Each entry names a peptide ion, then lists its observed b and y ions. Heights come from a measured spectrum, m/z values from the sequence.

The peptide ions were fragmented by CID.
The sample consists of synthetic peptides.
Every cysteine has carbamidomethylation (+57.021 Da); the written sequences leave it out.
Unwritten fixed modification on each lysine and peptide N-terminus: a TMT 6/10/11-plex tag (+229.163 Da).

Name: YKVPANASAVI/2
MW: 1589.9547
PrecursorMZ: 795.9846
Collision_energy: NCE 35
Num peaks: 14
509.3285 3 b5++
566.3500 12 b6++
601.8685 18 b7++
645.3566 47 y7
680.9031 100 b9++
730.4373 96 b10++
742.4094 3 y8
750.4915 5 b2
849.5599 14 b3
1017.6497 2 b5
1131.6926 2 b6
1198.7357 1 y10
1202.7297 2 b7
1360.7990 2 b9

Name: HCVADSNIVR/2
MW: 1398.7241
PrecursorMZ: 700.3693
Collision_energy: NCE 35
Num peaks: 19
367.2291 11 b1
387.2714 1 y3
406.6998 6 b5++
450.2158 2 b6++
501.3144 2 y4
507.2372 17 b7++
527.2598 10 b2
563.7793 12 b8++
588.3464 100 y5
613.3135 2 b9++
626.3282 13 b3
774.4105 11 y7
812.3922 86 b5
873.4789 11 y8
899.4243 3 b6
1013.4672 6 b7
1033.5095 29 y9
1126.5513 8 b8
1225.6196 13 b9

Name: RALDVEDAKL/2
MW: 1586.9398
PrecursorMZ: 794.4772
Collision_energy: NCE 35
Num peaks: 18
386.2713 9 b1
457.3084 2 b2
489.3598 6 y2
514.7823 3 b7++
560.3969 97 y3
570.3925 6 b3
675.4238 15 y4
685.4194 100 b4
728.9298 33 b9++
784.4879 3 b5
804.4664 4 y5
903.5349 90 y6
913.5305 13 b6
1018.5618 7 y7
1028.5574 94 b7
1099.5945 3 b8
1131.6459 3 y8
1202.6830 12 y9

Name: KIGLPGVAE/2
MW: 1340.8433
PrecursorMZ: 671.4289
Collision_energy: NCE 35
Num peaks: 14
435.8125 28 b4++
472.2402 28 y5
484.3389 3 b5++
512.8496 55 b6++
562.3838 100 b7++
585.3243 3 y6
587.4281 9 b1
597.9023 52 b8++
700.5121 4 b2
755.4298 1 y8
757.5336 9 b3
870.6177 50 b4
1024.6919 2 b6
1123.7604 3 b7

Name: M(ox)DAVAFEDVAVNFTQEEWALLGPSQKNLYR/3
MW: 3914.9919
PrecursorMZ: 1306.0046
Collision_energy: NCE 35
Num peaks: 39
617.8589 8 y8++
646.3696 38 y9++
662.3381 8 b4
702.9117 8 y10++
733.3752 15 b5
759.4537 15 y11++
880.4436 8 b6
888.0119 15 y13++
922.5671 8 y5
952.5332 31 y14++
1009.4862 15 b7
1017.0545 15 y15++
1050.6257 15 y6
1124.5132 46 b8
1205.1418 8 y18++
1223.5815 38 b9
1234.7106 69 y8
1262.1633 62 y19++
1291.7321 92 y9
1294.6187 8 b10
1347.2161 31 y21++
1393.6871 38 b11
1396.7502 100 y22++
1404.8160 38 y10
1454.2638 31 y23++
1507.7300 15 b12
1517.9001 31 y11
1518.7850 31 y24++
1588.9373 31 y12
1592.3192 38 y25++
1627.8378 69 y26++
1654.7985 8 b13
1677.3721 31 y27++
1712.8906 85 y28++
1755.8461 8 b14
1770.4041 23 y29++
1775.0166 15 y13
1789.9156 8 b28++
1871.4474 15 b29++

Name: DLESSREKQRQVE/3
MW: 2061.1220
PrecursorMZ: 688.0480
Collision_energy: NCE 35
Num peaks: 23
345.1971 26 b1
458.2812 15 b2
459.2481 18 b6++
508.8062 9 y6++
523.7694 12 b7++
531.2885 6 y4
573.3275 71 y7++
587.3238 53 b3
651.3780 15 y8++
659.3471 18 y5
674.3558 62 b4
702.3984 3 b8++
738.4100 91 y10++
761.3879 6 b5
766.4277 12 b9++
802.9313 6 y11++
844.4782 12 b10++
859.4733 100 y12++
908.5075 15 b11++
917.4890 26 b6
958.0417 6 b12++
1016.6050 12 y6
1145.6476 3 y7

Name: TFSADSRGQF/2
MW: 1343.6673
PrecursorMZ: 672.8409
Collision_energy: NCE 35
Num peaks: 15
331.2179 5 b1
478.2863 4 b2
497.7614 10 b7++
507.2674 1 y4
526.2722 3 b8++
565.3184 5 b3
590.3014 11 b9++
594.2994 99 y5
636.3555 5 b4
709.3264 2 y6
751.3824 100 b5
780.3635 2 y7
838.4144 3 b6
867.3955 5 y8
1014.4639 8 y9

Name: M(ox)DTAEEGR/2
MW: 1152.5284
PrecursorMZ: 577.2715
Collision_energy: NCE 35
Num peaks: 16
175.1190 7 y1
232.1404 66 y2
331.6588 6 y6++
361.1830 44 y3
377.2056 13 b1
389.1723 1 y7++
490.2256 6 y4
492.2325 52 b2
561.2627 13 y5
593.2802 3 b3
662.3104 100 y6
664.3173 9 b4
777.3373 13 y7
793.3599 44 b5
922.4025 68 b6
979.4240 10 b7

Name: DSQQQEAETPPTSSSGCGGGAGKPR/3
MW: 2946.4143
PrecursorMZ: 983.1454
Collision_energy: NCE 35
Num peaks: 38
345.1971 4 b1
432.2292 2 b2
464.7799 2 y8++
560.2878 6 b3
573.3060 2 y10++
616.8220 2 y11++
660.3380 4 y12++
686.4510 3 y4
688.3463 8 b4
703.8540 4 y13++
754.3779 2 y14++
757.4882 1 y5
802.9042 6 y15++
814.5096 2 y6
816.4049 8 b5
851.4306 100 y16++
871.5311 2 y7
928.5526 5 y8
945.4475 14 b6
966.4758 4 y18++
1001.9943 7 y19++
1016.4846 8 b7
1066.5156 4 y20++
1088.5833 2 y9
1130.5449 3 y21++
1145.5272 25 b8
1194.5742 2 y22++
1232.6367 4 y11
1246.5750 37 b9
1302.1195 13 y24++
1319.6687 5 y12
1338.6322 7 b23++
1387.1586 4 b24++
1406.7008 4 y13
1507.7484 2 y14
1604.8013 8 y15
1701.8540 15 y16
1802.9016 2 y17

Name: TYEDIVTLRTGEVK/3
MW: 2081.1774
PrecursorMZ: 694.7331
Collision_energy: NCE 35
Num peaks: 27
302.6970 1 y3++
331.2179 3 b1
376.2757 11 y1
459.7821 2 y6++
475.3441 13 y2
494.2812 2 b2
516.3242 3 y7++
566.8480 2 y8++
604.3867 4 y3
616.3822 4 y9++
623.3238 6 b3
661.4082 18 y4
672.9243 100 y10++
711.3955 1 b10++
730.4377 9 y11++
738.3508 46 b4
739.9062 4 b11++
762.4559 13 y5
794.9590 6 y12++
804.4276 23 b12++
851.4348 8 b5
853.9617 5 b13++
876.4907 21 y13++
918.5570 3 y6
950.5032 6 b6
1051.5509 3 b7
1231.7572 3 y9

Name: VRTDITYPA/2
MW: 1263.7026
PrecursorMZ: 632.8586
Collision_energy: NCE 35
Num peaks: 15
187.1077 12 y2
329.2386 1 b1
350.1711 8 y3
351.2108 27 b4++
407.7528 5 b5++
458.2767 17 b6++
539.8083 100 b7++
564.3028 1 y5
586.3874 1 b3
588.3347 30 b8++
701.4144 12 b4
814.4984 5 b5
915.5461 14 b6
936.4785 1 y8
1078.6094 58 b7

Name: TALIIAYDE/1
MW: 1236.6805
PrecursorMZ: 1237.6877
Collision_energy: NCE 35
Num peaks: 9
402.2550 15 b2
515.3391 52 b3
610.2719 2 y5
628.4232 83 b4
723.3560 1 y6
741.5072 92 b5
812.5443 100 b6
975.6076 44 b7
1090.6345 81 b8

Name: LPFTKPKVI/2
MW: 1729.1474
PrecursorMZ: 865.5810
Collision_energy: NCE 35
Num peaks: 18
343.2543 20 b1
521.8730 1 y5++
523.3442 2 b5++
571.8705 2 b6++
572.3969 4 y6++
587.3754 5 b3
588.4282 1 y3
645.9311 2 y7++
685.4810 28 y4
688.4232 4 b4
694.4575 100 y8++
750.4995 8 b7++
800.0337 25 b8++
1042.7389 6 y5
1045.6810 10 b5
1143.7865 5 y6
1290.8550 1 y7
1387.9077 46 y8

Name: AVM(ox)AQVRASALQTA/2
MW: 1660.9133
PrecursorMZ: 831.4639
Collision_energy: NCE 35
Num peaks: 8
301.2073 10 b1
400.2757 20 b2
501.2918 10 b7++
615.8450 10 b10++
672.3870 20 b11++
736.4163 50 b12++
746.4068 10 b5
786.9401 100 b13++